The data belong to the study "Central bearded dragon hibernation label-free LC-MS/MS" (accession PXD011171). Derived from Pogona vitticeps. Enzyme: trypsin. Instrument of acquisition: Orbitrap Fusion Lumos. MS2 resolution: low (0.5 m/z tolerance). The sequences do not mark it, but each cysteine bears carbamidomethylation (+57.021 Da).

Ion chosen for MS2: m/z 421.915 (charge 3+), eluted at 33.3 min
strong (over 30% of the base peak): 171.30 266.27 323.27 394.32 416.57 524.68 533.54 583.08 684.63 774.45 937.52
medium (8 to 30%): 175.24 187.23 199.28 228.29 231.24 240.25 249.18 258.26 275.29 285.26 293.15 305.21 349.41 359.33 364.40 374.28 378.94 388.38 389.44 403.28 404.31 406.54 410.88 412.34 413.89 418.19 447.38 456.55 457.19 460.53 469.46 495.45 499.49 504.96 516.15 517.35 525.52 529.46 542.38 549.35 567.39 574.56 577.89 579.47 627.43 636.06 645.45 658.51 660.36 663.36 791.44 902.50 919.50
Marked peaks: 275.29 is y2, 388.38 is y3, 517.35 is y4, 645.45 is y5, 323.27 is y5 2+, 774.45 is y6, 937.52 is y7, 469.46 is y7 2+, 533.54 is y8 2+, 583.08 is y9 2+, 199.28 is b2, 374.28 is b6 2+, 495.45 is b8 2+, 171.30 is a2
Proposed sequence: VVKYEKELQK
Confidence: firm, 99%
Monoisotopic mass: 1262.7234 Da
Share of listed intensity explained: 40%
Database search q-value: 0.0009
Protein's organism: Pogona vitticeps